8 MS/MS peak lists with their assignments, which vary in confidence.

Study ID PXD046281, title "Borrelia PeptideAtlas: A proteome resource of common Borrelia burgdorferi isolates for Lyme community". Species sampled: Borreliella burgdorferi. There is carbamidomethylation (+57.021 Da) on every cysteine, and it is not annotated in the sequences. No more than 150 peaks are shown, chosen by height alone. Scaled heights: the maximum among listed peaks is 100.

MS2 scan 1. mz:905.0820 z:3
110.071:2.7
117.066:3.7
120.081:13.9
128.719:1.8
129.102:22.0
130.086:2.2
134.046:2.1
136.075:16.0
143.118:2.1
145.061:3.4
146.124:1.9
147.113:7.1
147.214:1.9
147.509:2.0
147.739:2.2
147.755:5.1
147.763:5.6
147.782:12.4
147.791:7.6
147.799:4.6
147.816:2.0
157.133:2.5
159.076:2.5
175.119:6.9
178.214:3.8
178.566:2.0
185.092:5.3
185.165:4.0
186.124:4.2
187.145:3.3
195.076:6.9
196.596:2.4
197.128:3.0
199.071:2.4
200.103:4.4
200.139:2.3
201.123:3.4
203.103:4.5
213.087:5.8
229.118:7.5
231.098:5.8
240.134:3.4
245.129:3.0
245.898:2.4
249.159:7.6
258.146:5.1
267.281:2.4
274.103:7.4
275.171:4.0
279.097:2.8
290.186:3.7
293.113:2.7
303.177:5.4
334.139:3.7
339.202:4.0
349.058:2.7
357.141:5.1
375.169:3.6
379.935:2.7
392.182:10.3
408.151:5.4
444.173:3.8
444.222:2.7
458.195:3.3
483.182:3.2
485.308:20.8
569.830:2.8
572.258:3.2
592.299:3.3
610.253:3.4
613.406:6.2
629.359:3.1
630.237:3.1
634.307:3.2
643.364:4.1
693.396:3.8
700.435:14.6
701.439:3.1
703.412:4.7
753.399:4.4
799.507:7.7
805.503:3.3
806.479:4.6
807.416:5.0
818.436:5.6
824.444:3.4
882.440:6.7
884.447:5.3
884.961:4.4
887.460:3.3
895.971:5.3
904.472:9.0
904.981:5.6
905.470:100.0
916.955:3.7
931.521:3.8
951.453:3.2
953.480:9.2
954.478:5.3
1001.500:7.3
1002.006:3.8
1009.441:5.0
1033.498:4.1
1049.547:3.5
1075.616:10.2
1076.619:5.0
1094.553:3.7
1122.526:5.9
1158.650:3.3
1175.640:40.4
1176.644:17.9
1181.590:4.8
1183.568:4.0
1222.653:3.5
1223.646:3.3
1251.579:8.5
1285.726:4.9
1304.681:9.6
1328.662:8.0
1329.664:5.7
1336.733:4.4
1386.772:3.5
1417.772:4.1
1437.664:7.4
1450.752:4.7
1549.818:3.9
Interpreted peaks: 120.08 is imm. F, 129.10 is y1-H2O, 130.09 is y1-NH3, 136.08 is imm. Y, 147.11 is y1, 203.10 is a2, 213.09 is b2-H2O, 231.10 is b2, 258.15 is y2-NH3, 274.10 is internal SGE, 275.17 is y2, 334.14 is internal GEF, 339.20 is internal PLQ, 357.14 is b4-H2O, 392.18 is internal YDL, 444.17 is b5-H2O, 485.31 is y4, 613.41 is y5, 630.24 is b7-H2O, 700.44 is y6, 701.44 is y6 isotope, 799.51 is y7, 807.42 is y13^2+, 951.45 is y16-NH3^2+, 1001.50 is y17-CH4SO^2+, 1002.01 is y17-CH4SO^2+ isotope, 1033.50 is y17^2+, 1075.62 is y9, 1076.62 is y9 isotope, 1158.65 is y10-CH4SO, 1222.65 is y10, 1223.65 is y10 isotope, 1386.77 is y12-CH4SO, 1450.75 is y12, 1549.82 is y13-CH4SO
Peptide: ETGSSGEFSAM(ox)YDLM(ox)FEVSKPLQK [99%]
Explained intensity: 31%; Cleavages seen: 12 of 23

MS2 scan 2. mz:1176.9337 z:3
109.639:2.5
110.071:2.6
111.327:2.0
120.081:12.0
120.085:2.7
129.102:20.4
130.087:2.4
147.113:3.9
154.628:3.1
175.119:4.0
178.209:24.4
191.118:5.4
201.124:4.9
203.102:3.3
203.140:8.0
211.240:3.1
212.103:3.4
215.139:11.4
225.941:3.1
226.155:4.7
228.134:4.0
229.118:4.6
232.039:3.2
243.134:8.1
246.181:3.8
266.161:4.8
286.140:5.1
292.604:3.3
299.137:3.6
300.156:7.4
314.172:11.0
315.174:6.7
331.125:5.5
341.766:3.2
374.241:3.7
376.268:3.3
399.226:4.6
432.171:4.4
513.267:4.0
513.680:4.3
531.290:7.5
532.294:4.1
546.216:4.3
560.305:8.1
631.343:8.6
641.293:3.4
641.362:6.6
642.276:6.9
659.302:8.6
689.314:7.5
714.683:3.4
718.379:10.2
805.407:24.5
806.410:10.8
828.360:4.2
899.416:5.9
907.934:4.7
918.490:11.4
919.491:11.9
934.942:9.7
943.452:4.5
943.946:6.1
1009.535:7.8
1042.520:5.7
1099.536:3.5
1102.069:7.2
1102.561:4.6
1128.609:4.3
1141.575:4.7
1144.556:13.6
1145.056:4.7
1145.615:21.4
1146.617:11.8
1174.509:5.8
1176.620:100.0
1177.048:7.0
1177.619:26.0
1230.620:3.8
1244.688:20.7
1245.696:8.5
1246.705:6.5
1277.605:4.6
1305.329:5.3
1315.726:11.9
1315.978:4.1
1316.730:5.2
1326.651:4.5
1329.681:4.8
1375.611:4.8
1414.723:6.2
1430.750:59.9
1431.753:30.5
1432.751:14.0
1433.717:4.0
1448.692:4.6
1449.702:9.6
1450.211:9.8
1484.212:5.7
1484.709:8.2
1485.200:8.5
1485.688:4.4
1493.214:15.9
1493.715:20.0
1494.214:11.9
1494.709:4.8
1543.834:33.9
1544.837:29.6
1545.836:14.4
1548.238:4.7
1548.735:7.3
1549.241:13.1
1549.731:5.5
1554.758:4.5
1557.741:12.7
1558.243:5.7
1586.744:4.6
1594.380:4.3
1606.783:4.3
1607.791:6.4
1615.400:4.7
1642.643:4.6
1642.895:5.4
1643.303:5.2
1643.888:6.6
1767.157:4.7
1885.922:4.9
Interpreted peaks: 129.10 is y1-H2O, 130.09 is y1-NH3, 147.11 is y1, 201.12 is internal IS, 203.10 is internal TT, 228.13 is internal NL, 229.12 is internal VE, 246.18 is y2, 286.14 is internal N(deam)AV, 299.14 is b3-H2O, 300.16 is internal VEA, 331.13 is internal TDN, 374.24 is y3, 399.23 is internal VVEA, 432.17 is b4, 546.22 is b5, 560.31 is y5, 631.34 is y6, 641.29 is b6-H2O, 642.28 is b6-NH3, 659.30 is b6, 718.38 is y7, 805.41 is y8, 806.41 is y8 isotope, 899.42 is b17-NH3^2+, 907.93 is b17^2+, 918.49 is y9, 919.49 is y9 isotope, 934.94 is b18-NH3^2+, 943.45 is b18^2+, 943.95 is b18^2+ isotope, 1145.62 is y11, 1146.62 is y11 isotope, 1174.51 is b11, 1244.69 is y12, 1245.70 is y12 isotope, 1246.71 is y12 2nd isotope, 1315.73 is y13, 1316.73 is y13 isotope, 1430.75 is y14, 1431.75 is y14 isotope, 1432.75 is y14 2nd isotope, 1543.83 is y15, 1544.84 is y15 isotope, 1545.84 is y15 2nd isotope, 1586.74 is b15, 1642.90 is y16, 1643.89 is y16 isotope
Peptide: NTTDNLNASNEANKVVEAVIN(deam)AVNLISSAADQVK via the M+1 peak [98%]
Explained intensity: 46%; Cleavages seen: 20 of 33

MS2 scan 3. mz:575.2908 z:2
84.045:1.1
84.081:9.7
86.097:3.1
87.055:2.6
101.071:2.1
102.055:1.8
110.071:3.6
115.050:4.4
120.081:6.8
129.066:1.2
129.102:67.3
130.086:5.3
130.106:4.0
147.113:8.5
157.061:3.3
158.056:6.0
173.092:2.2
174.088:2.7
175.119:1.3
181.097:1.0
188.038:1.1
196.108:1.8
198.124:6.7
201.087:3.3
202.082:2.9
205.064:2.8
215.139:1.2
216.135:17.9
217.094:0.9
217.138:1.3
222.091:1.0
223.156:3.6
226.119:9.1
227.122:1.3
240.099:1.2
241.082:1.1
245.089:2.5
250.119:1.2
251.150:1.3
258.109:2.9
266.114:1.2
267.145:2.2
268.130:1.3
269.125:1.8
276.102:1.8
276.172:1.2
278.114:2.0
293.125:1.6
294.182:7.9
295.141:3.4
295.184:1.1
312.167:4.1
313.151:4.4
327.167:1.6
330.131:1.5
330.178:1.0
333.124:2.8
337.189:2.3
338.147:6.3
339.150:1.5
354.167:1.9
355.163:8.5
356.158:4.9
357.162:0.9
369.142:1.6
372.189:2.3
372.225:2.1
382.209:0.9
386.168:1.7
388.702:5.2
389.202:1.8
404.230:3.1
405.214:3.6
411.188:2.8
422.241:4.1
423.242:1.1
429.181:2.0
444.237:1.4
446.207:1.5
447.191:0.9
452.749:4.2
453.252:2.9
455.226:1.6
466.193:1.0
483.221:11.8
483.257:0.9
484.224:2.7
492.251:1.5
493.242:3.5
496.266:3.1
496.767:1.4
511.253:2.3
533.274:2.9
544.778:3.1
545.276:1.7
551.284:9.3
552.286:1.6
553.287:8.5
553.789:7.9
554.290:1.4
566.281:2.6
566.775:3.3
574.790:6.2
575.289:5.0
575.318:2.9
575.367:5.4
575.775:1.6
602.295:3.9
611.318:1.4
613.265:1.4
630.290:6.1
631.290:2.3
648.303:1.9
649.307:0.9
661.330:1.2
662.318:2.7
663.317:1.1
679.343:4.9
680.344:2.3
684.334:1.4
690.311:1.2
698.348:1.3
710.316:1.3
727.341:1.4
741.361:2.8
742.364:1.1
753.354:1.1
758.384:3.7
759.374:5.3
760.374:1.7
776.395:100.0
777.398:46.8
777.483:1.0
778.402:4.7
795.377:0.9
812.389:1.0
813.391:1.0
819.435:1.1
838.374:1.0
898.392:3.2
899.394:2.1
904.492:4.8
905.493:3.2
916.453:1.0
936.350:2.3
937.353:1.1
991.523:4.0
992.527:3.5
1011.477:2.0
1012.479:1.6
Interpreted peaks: 84.05 is imm. E-H2O, 84.08 is imm. K-NH3, 87.06 is imm. N, 101.07 is imm. Q, 102.06 is imm. E, 120.08 is imm. F, 129.07 is a1, 129.10 is y1-H2O, 130.09 is y1-NH3, 130.11 is y1-H2O isotope, 147.11 is y1, 157.06 is b1, 198.12 is internal SK-H2O, 216.14 is internal SK, 217.14 is internal SK isotope, 226.12 is b4-H2O^2+, 240.10 is internal QE-H2O, 258.11 is internal QE, 276.17 is y2-H2O, 294.18 is y2, 295.18 is y2 isotope, 355.16 is b3-NH3, 372.19 is b3, 386.17 is internal QEQ, 388.70 is y6^2+, 389.20 is y6^2+ isotope, 404.23 is y3-H2O, 405.21 is y3-NH3, 422.24 is y3, 423.24 is y3 isotope, 444.24 is y7-NH3^2+, 452.75 is y7^2+, 453.25 is y7^2+ isotope, 483.22 is internal PQEQ, 483.26 is internal KPQE, 484.22 is internal PQEQ isotope, 496.27 is y8^2+, 496.77 is y8^2+ isotope, 533.27 is y4-H2O, 551.28 is y4, 552.29 is y4 isotope, 553.29 is y4 2nd isotope, 554.29 is y4 3rd isotope, 630.29 is internal PQEQF, 631.29 is internal PQEQF isotope, 661.33 is y5-H2O, 662.32 is y5-NH3, 663.32 is y5-NH3 isotope, 679.34 is y5, 680.34 is y5 isotope, 758.38 is y6-H2O, 759.37 is y6-NH3, 760.37 is y6-NH3 isotope, 776.40 is y6, 777.40 is y6 isotope, 778.40 is y6 2nd isotope, 904.49 is y7, 905.49 is y7 isotope, 991.52 is y8, 992.53 is y8 isotope
Peptide: (ac)-NSKPQEQFK via the M+2 peak [90%] or (ac)-N(deam)SKPQEQFK via the M+1 peak [10%]
Deamidation and a 13C precursor both add about 1 Da.
Explained intensity: 69%; Cleavages seen: 8 of 8

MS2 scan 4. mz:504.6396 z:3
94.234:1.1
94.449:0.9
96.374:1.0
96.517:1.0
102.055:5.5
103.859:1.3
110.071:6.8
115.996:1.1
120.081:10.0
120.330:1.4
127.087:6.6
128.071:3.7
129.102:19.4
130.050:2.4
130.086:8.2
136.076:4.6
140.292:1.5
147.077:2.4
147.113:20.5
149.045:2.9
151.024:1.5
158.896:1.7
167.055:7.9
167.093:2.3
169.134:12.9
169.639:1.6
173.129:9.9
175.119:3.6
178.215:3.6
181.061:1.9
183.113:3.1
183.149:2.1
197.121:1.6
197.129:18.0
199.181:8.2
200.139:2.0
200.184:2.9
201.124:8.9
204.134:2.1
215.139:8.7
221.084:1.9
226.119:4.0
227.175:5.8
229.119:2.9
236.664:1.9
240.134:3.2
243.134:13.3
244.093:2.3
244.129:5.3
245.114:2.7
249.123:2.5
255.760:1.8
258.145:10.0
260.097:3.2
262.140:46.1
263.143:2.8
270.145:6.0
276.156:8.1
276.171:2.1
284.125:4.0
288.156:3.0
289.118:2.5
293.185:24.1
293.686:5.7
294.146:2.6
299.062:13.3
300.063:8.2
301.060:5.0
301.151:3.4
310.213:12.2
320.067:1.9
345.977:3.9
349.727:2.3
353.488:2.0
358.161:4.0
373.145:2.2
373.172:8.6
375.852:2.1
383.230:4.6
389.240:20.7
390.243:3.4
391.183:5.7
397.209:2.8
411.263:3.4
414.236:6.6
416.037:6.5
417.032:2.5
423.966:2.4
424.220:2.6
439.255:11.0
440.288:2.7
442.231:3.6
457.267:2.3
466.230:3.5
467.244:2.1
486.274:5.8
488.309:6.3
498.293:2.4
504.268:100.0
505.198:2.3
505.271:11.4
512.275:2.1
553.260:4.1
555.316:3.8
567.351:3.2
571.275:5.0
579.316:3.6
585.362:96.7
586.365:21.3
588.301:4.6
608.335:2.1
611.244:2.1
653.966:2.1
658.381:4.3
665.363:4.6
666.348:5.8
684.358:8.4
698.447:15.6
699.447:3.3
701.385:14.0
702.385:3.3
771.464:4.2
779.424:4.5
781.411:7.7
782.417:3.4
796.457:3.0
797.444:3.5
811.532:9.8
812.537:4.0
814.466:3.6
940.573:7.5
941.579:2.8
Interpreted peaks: 102.06 is imm. E, 129.10 is y1-H2O, 130.09 is y1-NH3, 147.11 is y1, 215.14 is a2, 243.13 is b2, 258.15 is y2-H2O, 270.15 is internal SSI-H2O, 276.16 is y2, 288.16 is internal SSI, 293.19 is y5^2+, 293.69 is y5^2+ isotope, 310.21 is internal LPV, 349.73 is y6^2+, 389.24 is y3, 390.24 is y3 isotope, 439.26 is internal PVLE, 488.31 is y4, 567.35 is y5-H2O, 585.36 is y5, 586.37 is y5 isotope, 698.45 is y6, 699.45 is y6 isotope, 811.53 is y7, 812.54 is y7 isotope, 940.57 is y8, 941.58 is y8 isotope
Peptide: (ac)-ISSIKELLPVLEK via the M+1 peak [80%] or ISSIK(ac)ELLPVLEK via the M+1 peak [5%]
Same sequence; the site is what is uncertain.

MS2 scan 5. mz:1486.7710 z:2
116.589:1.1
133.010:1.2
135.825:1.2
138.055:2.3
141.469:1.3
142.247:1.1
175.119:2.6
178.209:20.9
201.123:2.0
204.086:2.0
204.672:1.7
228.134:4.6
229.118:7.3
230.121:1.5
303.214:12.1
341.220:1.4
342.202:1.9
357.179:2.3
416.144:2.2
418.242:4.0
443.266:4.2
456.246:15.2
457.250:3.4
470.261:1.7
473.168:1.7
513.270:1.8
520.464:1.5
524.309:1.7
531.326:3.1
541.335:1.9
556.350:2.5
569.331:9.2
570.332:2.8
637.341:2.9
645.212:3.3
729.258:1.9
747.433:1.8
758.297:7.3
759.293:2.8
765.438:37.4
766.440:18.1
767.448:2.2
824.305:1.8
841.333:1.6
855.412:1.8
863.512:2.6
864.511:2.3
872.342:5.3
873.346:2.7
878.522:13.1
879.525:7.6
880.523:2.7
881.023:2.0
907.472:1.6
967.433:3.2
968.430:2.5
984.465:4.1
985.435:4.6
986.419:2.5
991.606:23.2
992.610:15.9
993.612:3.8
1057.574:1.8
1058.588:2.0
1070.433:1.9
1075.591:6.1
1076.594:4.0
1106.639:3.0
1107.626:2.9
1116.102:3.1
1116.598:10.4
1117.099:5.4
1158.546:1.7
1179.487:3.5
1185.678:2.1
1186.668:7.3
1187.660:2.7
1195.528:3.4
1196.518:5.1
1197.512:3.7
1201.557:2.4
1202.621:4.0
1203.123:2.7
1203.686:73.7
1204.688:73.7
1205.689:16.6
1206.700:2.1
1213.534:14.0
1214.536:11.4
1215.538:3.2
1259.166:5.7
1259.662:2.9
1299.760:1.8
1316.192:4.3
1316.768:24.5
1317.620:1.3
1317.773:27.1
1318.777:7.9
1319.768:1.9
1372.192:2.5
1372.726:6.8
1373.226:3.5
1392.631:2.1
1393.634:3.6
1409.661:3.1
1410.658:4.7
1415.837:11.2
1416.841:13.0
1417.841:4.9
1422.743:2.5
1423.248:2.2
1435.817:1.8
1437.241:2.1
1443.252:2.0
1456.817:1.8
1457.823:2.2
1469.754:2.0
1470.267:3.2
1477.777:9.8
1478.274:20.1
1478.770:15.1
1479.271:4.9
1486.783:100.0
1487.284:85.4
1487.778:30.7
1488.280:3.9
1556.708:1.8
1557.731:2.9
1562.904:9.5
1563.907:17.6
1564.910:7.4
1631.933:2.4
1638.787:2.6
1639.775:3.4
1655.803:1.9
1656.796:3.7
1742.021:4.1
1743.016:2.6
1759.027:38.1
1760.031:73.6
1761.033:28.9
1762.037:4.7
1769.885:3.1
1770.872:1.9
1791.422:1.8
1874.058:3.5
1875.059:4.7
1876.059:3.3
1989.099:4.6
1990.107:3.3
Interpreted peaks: 201.12 is a2, 228.13 is internal IN, 229.12 is b2, 230.12 is b2 isotope, 303.21 is y2, 341.22 is internal INI, 342.20 is b3, 357.18 is internal EIN, 416.14 is internal GDNE, 418.24 is y3, 443.27 is internal PVFV, 456.25 is b4, 457.25 is b4 isotope, 470.26 is internal EINI, 531.33 is y4, 541.34 is a5, 556.35 is internal PVFVI, 569.33 is b5, 570.33 is b5 isotope, 747.43 is y6-H2O, 765.44 is y6, 766.44 is y6 isotope, 767.45 is y6 2nd isotope, 855.41 is b8, 878.52 is y7, 879.53 is y7 isotope, 880.52 is y7 2nd isotope, 967.43 is b9-NH3, 968.43 is b9-NH3 isotope, 984.47 is b9, 991.61 is y8, 992.61 is y8 isotope, 993.61 is y8 2nd isotope, 1106.64 is y9, 1107.63 is y9 isotope, 1116.60 is y19^2+, 1117.10 is y19^2+ isotope, 1185.68 is y10-H2O, 1186.67 is y10-NH3, 1187.66 is y10-NH3 isotope, 1196.52 is b11-H2O, 1197.51 is b11-H2O isotope, 1202.62 is y21^2+, 1203.12 is y21^2+ isotope, 1203.69 is y10, 1204.69 is y10 isotope, 1205.69 is y10 2nd isotope, 1206.70 is y10 3rd isotope, 1259.17 is y22^2+, 1259.66 is y22^2+ isotope, 1299.76 is y11-NH3, 1316.19 is y23^2+, 1316.77 is y11, 1317.77 is y11 isotope, 1318.78 is y11 2nd isotope, 1319.77 is y11 3rd isotope, 1372.73 is y24^2+, 1373.23 is y24^2+ isotope, 1392.63 is b13-H2O, 1393.63 is b13-NH3, 1410.66 is b13, 1415.84 is y12, 1416.84 is y12 isotope, 1417.84 is y12 2nd isotope, 1437.24 is y25^2+, 1477.78 is p-H2O^2+, 1478.27 is p-NH3^2+, 1478.77 is p-NH3^2+ isotope, 1479.27 is p-NH3^2+ 2nd isotope, 1486.78 is p^2+, 1487.28 is p^2+ isotope, 1487.78 is p^2+ 2nd isotope, 1488.28 is p^2+ 3rd isotope, 1557.73 is b14, 1562.90 is y13, 1563.91 is y13 isotope, 1564.91 is y13 2nd isotope, 1638.79 is b15-H2O, 1639.78 is b15-NH3, 1656.80 is b15, 1742.02 is y15-NH3, 1743.02 is y15-NH3 isotope, 1759.03 is y15, 1760.03 is y15 isotope, 1761.03 is y15 2nd isotope, 1762.04 is y15 3rd isotope, 1769.89 is b16, 1770.87 is b16 isotope, 1874.06 is y16, 1875.06 is y16 isotope, 1876.06 is y16 2nd isotope, 1989.10 is y17, 1990.11 is y17 isotope
Peptide: VEINIGDNEN(deam)DPVFVIPDILPHLDRK [95%]
Explained intensity: 86%; Cleavages seen: 21 of 25

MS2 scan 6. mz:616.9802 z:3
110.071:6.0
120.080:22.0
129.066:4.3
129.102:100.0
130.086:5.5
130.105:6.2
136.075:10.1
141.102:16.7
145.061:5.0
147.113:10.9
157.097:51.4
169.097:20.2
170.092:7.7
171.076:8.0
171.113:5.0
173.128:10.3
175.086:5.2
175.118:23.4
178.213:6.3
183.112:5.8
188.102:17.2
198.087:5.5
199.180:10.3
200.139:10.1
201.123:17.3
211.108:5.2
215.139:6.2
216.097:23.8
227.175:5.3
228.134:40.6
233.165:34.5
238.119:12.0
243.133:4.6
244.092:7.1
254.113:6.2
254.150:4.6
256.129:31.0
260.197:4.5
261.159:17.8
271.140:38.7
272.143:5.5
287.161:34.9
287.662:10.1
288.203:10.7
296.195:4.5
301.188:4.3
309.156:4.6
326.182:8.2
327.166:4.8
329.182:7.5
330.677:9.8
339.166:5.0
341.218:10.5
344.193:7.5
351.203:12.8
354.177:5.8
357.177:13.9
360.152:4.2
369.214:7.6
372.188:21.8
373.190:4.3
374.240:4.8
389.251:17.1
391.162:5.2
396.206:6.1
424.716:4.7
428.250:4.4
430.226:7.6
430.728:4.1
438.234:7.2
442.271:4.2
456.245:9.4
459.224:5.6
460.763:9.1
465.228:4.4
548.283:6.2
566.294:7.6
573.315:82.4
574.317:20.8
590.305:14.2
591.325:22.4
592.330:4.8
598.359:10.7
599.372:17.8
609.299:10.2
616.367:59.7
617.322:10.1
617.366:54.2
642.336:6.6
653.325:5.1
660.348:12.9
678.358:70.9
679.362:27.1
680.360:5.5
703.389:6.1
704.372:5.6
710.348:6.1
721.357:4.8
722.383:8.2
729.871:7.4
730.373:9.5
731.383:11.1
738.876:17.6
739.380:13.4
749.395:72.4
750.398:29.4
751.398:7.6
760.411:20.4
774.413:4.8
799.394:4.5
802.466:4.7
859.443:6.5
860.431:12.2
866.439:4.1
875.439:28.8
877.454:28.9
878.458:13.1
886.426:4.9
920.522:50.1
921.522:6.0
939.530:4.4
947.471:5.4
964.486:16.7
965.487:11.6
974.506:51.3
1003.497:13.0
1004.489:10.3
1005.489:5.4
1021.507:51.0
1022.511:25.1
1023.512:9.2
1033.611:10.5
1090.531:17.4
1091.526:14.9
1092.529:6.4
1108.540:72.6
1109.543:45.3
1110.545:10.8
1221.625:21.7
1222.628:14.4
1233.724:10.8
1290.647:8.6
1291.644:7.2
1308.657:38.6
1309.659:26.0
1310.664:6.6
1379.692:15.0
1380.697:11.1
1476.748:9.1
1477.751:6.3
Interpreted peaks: -
Peptide: unassigned

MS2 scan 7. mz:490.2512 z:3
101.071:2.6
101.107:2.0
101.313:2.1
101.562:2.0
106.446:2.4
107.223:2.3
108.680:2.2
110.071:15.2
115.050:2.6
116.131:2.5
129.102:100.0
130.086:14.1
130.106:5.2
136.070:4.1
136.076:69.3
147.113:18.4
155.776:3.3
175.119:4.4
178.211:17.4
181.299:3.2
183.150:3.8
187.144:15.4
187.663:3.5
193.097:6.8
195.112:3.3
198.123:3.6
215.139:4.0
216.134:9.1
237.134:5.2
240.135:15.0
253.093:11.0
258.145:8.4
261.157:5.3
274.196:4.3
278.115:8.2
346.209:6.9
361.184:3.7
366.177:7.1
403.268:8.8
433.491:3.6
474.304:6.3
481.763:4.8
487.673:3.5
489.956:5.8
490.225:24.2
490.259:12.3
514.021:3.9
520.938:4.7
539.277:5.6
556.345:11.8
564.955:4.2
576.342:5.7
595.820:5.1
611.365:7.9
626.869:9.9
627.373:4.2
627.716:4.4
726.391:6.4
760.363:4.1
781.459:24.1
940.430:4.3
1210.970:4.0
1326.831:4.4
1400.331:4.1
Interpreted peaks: 101.11 is imm. K, 110.07 is imm. H, 115.05 is b2, 129.10 is y1-H2O, 130.09 is y1-NH3, 130.11 is y1-H2O isotope, 136.08 is imm. Y, 147.11 is y1, 278.12 is b3, 366.18 is internal LDH, 403.27 is y4, 474.30 is y5, 481.76 is y9^2+, 539.28 is y10^2+, 595.82 is y11^2+, 611.37 is y6, 726.39 is y7
Peptide: GGYLDHVN(deam)HAGAKK via the M+1 peak [99%]
Explained intensity: 49%; Cleavages seen: 9 of 13

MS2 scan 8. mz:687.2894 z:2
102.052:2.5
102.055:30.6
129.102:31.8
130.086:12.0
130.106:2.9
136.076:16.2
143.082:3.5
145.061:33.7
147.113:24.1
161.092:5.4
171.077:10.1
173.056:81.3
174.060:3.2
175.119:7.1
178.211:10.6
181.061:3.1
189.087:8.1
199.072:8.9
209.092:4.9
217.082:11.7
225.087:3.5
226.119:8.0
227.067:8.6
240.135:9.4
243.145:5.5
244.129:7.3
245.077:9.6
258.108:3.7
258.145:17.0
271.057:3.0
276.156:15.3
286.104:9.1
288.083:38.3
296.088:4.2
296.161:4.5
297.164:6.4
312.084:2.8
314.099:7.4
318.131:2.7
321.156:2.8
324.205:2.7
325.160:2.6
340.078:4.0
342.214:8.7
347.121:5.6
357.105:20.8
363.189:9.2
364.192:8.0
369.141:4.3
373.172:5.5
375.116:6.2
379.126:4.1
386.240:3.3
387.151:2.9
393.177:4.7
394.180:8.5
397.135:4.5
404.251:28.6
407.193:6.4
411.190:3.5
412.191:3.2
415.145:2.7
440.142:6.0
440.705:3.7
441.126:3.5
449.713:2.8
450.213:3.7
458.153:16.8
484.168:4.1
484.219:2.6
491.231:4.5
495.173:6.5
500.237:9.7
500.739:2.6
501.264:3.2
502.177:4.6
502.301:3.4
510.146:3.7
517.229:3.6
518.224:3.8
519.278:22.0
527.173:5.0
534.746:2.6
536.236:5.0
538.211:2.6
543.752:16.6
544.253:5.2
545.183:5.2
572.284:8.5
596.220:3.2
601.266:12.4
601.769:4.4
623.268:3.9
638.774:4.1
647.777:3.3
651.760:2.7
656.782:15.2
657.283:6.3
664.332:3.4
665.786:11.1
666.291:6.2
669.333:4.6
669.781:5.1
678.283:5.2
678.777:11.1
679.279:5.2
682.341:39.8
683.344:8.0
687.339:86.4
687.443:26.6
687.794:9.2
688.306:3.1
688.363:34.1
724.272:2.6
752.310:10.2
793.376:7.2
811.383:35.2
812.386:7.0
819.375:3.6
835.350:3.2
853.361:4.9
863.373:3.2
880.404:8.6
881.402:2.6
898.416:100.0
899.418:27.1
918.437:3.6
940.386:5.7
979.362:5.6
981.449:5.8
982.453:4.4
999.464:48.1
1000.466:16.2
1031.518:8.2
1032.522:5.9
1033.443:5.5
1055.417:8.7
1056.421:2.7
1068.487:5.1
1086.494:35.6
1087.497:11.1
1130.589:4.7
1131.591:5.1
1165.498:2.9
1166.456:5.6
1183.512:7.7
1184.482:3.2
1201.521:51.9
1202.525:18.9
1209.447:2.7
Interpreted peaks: 102.06 is imm. E, 129.10 is y1-H2O, 130.09 is y1-NH3, 130.11 is y1-H2O isotope, 136.08 is imm. Y, 147.11 is y1, 161.09 is internal ST-CO, 171.08 is internal ST-H2O, 189.09 is internal ST, 199.07 is internal SE-H2O, 217.08 is internal SE, 244.13 is internal DK, 258.15 is y2-H2O, 276.16 is y2, 318.13 is internal TSE, 373.17 is internal DKE, 386.24 is y3-H2O, 404.25 is y3, 407.19 is internal YDK, 440.71 is y7-H2O^2+, 449.71 is y7^2+, 450.21 is y7^2+ isotope, 491.23 is y8-H2O^2+, 495.17 is internal SEYD, 500.24 is y8^2+, 500.74 is y8^2+ isotope, 501.26 is y4-H2O, 519.28 is y4, 534.75 is y9-H2O^2+, 536.24 is internal EYDK, 543.75 is y9^2+, 544.25 is y9^2+ isotope, 601.27 is y10^2+, 601.77 is y10^2+ isotope, 664.33 is y5-H2O, 678.28 is p-NH3^2+, 678.78 is p-NH3^2+ isotope, 679.28 is p-NH3^2+ 2nd isotope, 682.34 is y5, 683.34 is y5 isotope, 793.38 is y6-H2O, 811.38 is y6, 812.39 is y6 isotope, 880.40 is y7-H2O, 881.40 is y7-H2O isotope, 898.42 is y7, 899.42 is y7 isotope, 981.45 is y8-H2O, 982.45 is y8-H2O isotope, 999.46 is y8, 1000.47 is y8 isotope, 1068.49 is y9-H2O, 1086.49 is y9, 1087.50 is y9 isotope, 1183.51 is y10-H2O, 1201.52 is y10, 1202.53 is y10 isotope, 1209.45 is b10-NH3
Peptide: (ac)-EDSTSEYDKEK via the M+1 peak [90%]
Explained intensity: 51%; Cleavages seen: 10 of 10